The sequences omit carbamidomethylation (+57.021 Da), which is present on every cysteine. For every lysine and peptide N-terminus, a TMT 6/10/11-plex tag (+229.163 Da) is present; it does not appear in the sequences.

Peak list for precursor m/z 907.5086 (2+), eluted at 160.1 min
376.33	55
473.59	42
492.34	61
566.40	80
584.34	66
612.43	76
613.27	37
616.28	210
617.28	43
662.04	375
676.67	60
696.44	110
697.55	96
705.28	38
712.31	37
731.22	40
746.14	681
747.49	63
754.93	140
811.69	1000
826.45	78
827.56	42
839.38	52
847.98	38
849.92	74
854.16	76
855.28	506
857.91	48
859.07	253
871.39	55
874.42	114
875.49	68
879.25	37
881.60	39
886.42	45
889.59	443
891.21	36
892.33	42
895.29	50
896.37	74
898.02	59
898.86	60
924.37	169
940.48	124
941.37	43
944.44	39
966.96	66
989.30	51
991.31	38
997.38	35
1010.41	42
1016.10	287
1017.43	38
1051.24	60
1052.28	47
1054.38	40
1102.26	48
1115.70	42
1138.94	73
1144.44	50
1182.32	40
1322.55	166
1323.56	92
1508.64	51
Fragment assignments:
492.34  y5
874.42  y9
584.34  b4
826.45  b6
940.48  b7
1322.55  b11
566.40  b4-H2O
827.56  b6 isotope
875.49  y9 isotope
941.37  b7 isotope
1323.56  b11 isotope
Best match: AIVAIENPADVSVISS
Confidence: 90%
PTMs: only the fixed ones | Monoisotopic mass: 1813.0036 Da | Error: -0.5 ppm | Explained intensity: 13% | Backbone bonds with an ion: 4 of 15 | Source protein: Small ribosomal subunit protein uS2 (Rpsa, P14206) | Protein positions: 64-79 | Taxon: Mus musculus

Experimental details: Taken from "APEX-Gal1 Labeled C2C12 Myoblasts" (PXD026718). The sample comes from Mus musculus. The study looks for cell-surface interaction partners of the glycan binding protein galectin-1 in mouse myoblasts, since these interactions influence myogenic differentiation. A proximity labeling (APEX) galectin-1 construct biotinylated nearby proteins, which were enriched on streptavidin and quantified by TMT-multiplexed LC-MS/MS. Sample details: strain: C2C12; material: myoblast cells; treatment: APEX-galectin-1 proximity labeling; extract: streptavidin enrichment of biotinylated proteins. Digestion: trypsin. MS instrument: Orbitrap Fusion | fragmentation: CID. Expect fragment mass errors of up to 0.5 m/z.